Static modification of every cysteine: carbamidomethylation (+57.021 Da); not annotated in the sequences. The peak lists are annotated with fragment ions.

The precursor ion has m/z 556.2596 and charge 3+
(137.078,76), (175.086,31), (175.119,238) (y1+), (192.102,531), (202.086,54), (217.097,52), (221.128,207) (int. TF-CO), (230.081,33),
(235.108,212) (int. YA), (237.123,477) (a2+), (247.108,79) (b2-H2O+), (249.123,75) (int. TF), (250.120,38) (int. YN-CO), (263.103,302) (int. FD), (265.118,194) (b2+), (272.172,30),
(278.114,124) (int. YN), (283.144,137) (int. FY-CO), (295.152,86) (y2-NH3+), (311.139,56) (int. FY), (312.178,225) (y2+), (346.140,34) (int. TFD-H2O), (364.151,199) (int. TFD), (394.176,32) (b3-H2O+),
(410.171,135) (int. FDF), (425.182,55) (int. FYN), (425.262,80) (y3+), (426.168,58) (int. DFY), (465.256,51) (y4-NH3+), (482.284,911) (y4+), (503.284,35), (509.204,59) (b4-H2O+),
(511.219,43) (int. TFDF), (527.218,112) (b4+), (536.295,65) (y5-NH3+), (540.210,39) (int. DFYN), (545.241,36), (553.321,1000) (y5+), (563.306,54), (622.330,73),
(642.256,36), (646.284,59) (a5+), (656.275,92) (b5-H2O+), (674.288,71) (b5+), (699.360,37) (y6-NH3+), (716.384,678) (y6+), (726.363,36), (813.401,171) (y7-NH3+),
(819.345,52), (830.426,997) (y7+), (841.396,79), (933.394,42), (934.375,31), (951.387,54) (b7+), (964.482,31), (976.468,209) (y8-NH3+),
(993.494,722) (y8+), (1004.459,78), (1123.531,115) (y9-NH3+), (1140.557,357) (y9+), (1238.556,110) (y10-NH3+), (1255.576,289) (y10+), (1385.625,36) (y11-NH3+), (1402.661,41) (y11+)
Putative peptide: YTFDFYNYAGIHR
Match probability: 99%
Molecular formula: C80H103N19O21
Calculated monoisotopic mass: 1665.7576 Da
Mass error: -0.4 ppm
Matched intensity: 87%
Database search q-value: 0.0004
From protein: Beta-glucuronidase (g.39279, A0A1B6FKQ2)
Order not fixed by the main ion series: Y1-T2

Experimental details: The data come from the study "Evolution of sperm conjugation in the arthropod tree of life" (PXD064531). The study traces how sperm conjugation evolved across arthropods and uses comparative proteomics of spermatostyles (sperm conjugate structures) from true bugs to test for molecular convergence with beetles. Spermatostyles pooled from several males were prepared in two replicate samples per species, each split into four gel slices. Sample conditions: organism: Cuerna striata; material: spermatostyles (pooled from several males); extract: SDS-PAGE gel slice, in-gel tryptic digest; fraction: gel slice 2. Digestion of the proteins employed trypsin. The measurements were made on Orbitrap Fusion Lumos.